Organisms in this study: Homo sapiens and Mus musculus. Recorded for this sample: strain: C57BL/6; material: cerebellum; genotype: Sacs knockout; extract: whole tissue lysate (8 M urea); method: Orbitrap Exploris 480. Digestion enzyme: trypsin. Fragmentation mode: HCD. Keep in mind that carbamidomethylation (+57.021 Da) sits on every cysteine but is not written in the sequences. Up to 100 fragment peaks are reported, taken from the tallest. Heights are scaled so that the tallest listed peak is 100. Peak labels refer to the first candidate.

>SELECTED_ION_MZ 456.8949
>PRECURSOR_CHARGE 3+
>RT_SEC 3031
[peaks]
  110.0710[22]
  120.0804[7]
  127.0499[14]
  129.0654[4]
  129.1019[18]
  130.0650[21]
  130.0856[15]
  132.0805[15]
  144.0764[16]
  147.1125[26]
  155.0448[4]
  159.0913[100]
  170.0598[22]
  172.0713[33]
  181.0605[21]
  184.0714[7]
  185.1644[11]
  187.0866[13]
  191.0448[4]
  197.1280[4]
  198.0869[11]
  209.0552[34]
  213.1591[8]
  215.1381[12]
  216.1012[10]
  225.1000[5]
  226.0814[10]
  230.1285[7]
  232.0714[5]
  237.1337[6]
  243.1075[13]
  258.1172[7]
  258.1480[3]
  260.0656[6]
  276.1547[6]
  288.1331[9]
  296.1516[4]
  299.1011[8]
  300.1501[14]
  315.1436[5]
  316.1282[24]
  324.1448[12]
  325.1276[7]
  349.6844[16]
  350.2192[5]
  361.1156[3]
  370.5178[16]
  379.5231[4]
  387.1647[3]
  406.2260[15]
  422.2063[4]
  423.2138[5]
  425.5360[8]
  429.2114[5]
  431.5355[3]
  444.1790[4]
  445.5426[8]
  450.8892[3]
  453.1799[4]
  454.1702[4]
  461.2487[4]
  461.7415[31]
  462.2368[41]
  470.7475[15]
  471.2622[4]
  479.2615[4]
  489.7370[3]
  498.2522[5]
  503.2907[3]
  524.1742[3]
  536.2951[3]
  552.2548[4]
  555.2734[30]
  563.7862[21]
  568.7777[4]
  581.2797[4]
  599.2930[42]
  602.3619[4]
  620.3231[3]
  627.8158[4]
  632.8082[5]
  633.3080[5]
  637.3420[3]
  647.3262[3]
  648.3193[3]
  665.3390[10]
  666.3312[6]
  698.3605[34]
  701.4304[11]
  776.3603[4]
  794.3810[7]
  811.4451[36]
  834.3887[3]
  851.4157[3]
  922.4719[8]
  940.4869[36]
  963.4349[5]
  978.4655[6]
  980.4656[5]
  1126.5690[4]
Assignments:
147.1125 → y1
276.1547 → y2
462.2368 → y3
599.2930 → y4
300.1501 → y4²⁺
698.3605 → y5
349.6844 → y5²⁺
811.4451 → y6
406.2260 → y6²⁺
940.4869 → y7
470.7475 → y7²⁺
1126.5690 → y8
563.7862 → y8²⁺
627.8158 → y10²⁺
172.0713 → b2
243.1075 → b3
129.1019 → y1-H2O
130.0856 → y1-NH3
581.2797 → y4-H2O
922.4719 → y7-H2O
461.7415 → y7-H2O²⁺
555.2734 → y8-NH3²⁺
155.0448 → b2-NH3
225.1000 → b3-H2O
226.0814 → b3-NH3
144.0764 → a2
450.8892 → precursor-H2O³⁺
129.0654 → int. GA
185.1644 → int. IV-CO
213.1591 → int. IV
237.1337 → int. VH
288.1331 → int. WE-CO
296.1516 → int. HW-CO
315.1436 → int. GAW
316.1282 → int. WE
324.1448 → int. HW
350.2192 → int. IVH
387.1647 → int. AWE
423.2138 → int. VHW
429.2114 → int. WEI
479.2615 → int. EIVH
536.2951 → int. IVHW
552.2548 → int. VHWE
110.0710 → immonium H
159.0913 → immonium W
Interpretation: NGAWEIVHWEK
Certainty: 0.99
Monoisotopic mass: 1367.6622 Da
Error: +0.5 ppm
Intensity explained: 64%
Bond coverage: 10 of 10
Order taken from the database: none